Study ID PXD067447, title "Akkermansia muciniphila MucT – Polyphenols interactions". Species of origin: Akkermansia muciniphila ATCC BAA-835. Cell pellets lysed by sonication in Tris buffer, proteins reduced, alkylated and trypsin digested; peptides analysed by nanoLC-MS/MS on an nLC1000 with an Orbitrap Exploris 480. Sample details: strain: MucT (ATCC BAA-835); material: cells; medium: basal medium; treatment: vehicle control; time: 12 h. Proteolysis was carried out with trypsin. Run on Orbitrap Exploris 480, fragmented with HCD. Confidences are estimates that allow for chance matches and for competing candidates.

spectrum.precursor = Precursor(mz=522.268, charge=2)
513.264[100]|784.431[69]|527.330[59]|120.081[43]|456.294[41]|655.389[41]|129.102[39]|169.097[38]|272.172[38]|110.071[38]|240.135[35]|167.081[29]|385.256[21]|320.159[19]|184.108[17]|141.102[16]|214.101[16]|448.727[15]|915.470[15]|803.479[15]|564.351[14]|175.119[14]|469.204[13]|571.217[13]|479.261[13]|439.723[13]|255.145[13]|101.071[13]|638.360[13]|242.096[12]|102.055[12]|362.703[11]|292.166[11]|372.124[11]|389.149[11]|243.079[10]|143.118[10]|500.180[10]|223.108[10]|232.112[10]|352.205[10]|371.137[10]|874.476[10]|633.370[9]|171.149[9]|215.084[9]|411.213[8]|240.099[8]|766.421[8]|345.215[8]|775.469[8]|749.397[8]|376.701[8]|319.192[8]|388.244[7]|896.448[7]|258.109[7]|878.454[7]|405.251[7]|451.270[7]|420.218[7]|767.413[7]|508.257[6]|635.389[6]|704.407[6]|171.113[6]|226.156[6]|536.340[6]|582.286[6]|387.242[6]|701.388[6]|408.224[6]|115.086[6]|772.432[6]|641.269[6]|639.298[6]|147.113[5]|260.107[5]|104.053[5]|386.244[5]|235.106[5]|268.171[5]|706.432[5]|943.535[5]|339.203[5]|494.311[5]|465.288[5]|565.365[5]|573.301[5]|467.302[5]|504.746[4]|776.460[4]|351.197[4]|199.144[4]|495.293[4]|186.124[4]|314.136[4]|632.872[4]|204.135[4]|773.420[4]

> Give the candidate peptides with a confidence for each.
QMEQAALPR (firm)

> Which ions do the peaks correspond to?
101.071 a1
102.055 immonium E
104.053 immonium M
175.119 y1
232.112 a2
240.099 int EQ-H2O
242.096 b2-H2O
243.079 b2-NH3
255.145 y2-NH3
258.109 int EQ
260.107 b2
272.172 y2
371.137 b3-H2O
372.124 b3-NH3
385.256 y3
389.149 b3
456.294 y4
500.180 b4-NH3
513.264 p-H2O²⁺
527.330 y5
571.217 b5-NH3
638.360 y6-NH3
641.269 b6-H2O
655.389 y6
766.421 y7-H2O
784.431 y7
915.470 y8

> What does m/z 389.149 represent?
It is b3 at m/z 389.149: the first 3 residues (QME), charge 1+.

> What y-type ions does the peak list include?
y1, y2, y3, y4, y5, y6, y7 and y8.

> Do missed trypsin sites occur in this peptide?
No missed cleavages.

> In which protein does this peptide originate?
DNA topoisomerase (Amuc_0898, B2UQJ6), residues 592 to 600.